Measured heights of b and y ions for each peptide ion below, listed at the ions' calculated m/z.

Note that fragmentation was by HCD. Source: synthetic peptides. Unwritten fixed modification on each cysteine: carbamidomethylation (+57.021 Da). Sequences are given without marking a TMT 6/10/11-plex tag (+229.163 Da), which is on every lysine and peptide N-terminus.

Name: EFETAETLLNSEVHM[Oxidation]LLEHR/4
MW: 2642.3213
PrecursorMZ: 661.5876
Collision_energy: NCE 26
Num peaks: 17
175.119 5 y1
312.178 6 y2
441.220 6 y3
506.281 4 b2
536.284 5 y13(3+)
633.817 12 y10(2+)
635.324 13 b3
690.838 82 y11(2+)
736.371 21 b4
747.380 100 y12(2+)
803.922 36 y13(2+)
807.409 30 b5
854.446 37 y14(2+)
918.967 18 y15(2+)
936.451 18 b6
1037.499 17 b7
1150.583 5 b8

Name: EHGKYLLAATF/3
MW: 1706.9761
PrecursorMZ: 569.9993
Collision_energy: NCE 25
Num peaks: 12
166.086 24 y1
267.134 43 y2
338.171 5 y3
359.213 2 b1
455.779 5 b4(2+)
496.272 2 b2
537.311 9 b5(2+)
593.853 23 b6(2+)
650.395 39 b7(2+)
685.913 59 b8(2+)
721.432 100 b9(2+)
771.956 33 b10(2+)

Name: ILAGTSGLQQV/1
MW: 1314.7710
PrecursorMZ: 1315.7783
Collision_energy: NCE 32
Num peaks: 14
246.145 5 y2
343.254 94 b1
374.203 7 y3
456.338 98 b2
527.375 100 b3
584.397 49 b4
631.341 3 y6
685.445 62 b5
772.477 53 b6
829.498 82 b7
942.582 85 b8
973.531 8 y10
1070.641 78 b9
1198.699 42 b10

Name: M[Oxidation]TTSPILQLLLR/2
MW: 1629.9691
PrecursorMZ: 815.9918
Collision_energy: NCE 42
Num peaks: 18
175.119 100 y1
288.203 12 y2
377.206 13 b1
401.287 11 y3
478.253 3 b2
514.371 9 y4
579.301 4 b3
642.430 6 y5
666.333 12 b4
755.514 7 y6
868.598 2 y7
876.470 14 b6
965.651 25 y8
989.554 5 b7
1052.683 21 y9
1117.612 2 b8
1153.730 47 y10
1254.778 21 y11

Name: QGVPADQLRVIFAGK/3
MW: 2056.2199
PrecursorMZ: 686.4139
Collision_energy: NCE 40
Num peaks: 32
120.081 17 immonium F
358.229 34 b1
376.276 43 y1
415.250 53 b2
433.297 30 y2
504.334 32 y3
510.332 3 y7(2+)
514.319 100 b3
566.874 2 y8(2+)
597.843 11 b9(2+)
611.371 3 b4
630.903 63 y9(2+)
647.377 2 b10(2+)
651.403 46 y4
682.409 10 b5
688.417 5 y10(2+)
703.919 2 b11(2+)
764.487 29 y5
772.462 39 y12(2+)
777.454 3 b12(2+)
797.435 41 b6
812.972 3 b13(2+)
821.996 6 y13(2+)
841.483 4 b14(2+)
850.506 35 y14(2+)
863.555 23 y6
925.494 21 b7
1038.578 6 b8
1260.799 3 y9
1375.826 2 y10
1543.916 19 y12
1700.006 4 y14

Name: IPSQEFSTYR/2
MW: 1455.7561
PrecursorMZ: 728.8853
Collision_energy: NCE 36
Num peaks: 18
175.119 15 y1
338.182 3 y2
343.254 45 b1
439.230 2 y3
509.235 1 y8(2+)
526.262 3 y4
527.339 3 b3
557.762 1 y9(2+)
655.398 5 b4
673.330 13 y5
784.440 13 b5
802.373 4 y6
930.432 4 y7
931.509 4 b6
1017.464 9 y8
1114.516 100 y9
1119.588 2 b8
1282.652 4 b9

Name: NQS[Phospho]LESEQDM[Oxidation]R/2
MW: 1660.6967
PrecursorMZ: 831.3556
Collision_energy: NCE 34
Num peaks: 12
175.119 28 y1
322.154 100 y2
344.213 44 b1
437.181 5 y3
472.272 39 b2
565.240 11 y4
781.315 16 y6
881.397 18 b5
910.357 5 y7
1023.441 12 y8
1097.471 7 b7
1340.557 15 b9

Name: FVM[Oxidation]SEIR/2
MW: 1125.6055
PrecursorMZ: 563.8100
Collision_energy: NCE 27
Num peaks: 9
175.119 20 y1
288.203 100 y2
377.239 8 b1
476.307 4 b2
504.278 3 y4
623.342 6 b3
750.381 5 y6
839.417 56 b5
952.501 7 b6

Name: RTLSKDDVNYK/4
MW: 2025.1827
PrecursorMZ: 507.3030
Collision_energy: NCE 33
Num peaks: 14
376.276 11 y1
387.245 33 b6(3+)
425.587 100 b7(3+)
458.610 5 b8(3+)
496.624 14 b9(3+)
539.339 10 y2
550.979 4 b10(3+)
580.364 1 b6(2+)
637.877 6 b7(2+)
653.382 7 y3
687.411 3 b8(2+)
744.433 3 b9(2+)
752.450 22 y4
867.477 8 y5

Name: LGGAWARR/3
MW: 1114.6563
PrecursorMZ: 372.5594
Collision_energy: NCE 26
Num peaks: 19
166.114 2 y2(2+)
175.119 66 y1
201.632 5 y3(2+)
294.672 14 y4(2+)
330.190 4 y5(2+)
331.220 5 y2
343.254 8 b1
358.701 3 y6(2+)
387.212 27 y7(2+)
400.276 10 b2
402.257 15 y3
457.297 71 b3
471.280 43 b7(2+)
528.334 100 b4
588.336 7 y4
714.414 12 b5
716.395 1 y6
773.417 5 y7
785.451 6 b6

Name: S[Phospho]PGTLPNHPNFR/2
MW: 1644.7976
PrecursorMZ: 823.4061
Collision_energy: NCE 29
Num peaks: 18
175.119 11 y1
322.187 4 y2
397.169 100 b1
436.230 2 y3
441.222 1 y7(2+)
533.283 35 y4
551.243 5 b3
625.325 9 y11(2+)
662.816 2 b10(2+)
670.342 10 y5
784.385 6 y6
881.438 53 y7
976.470 3 b7
994.522 15 y8
1095.569 6 y9
1113.529 4 b8
1152.591 3 y10
1249.644 75 y11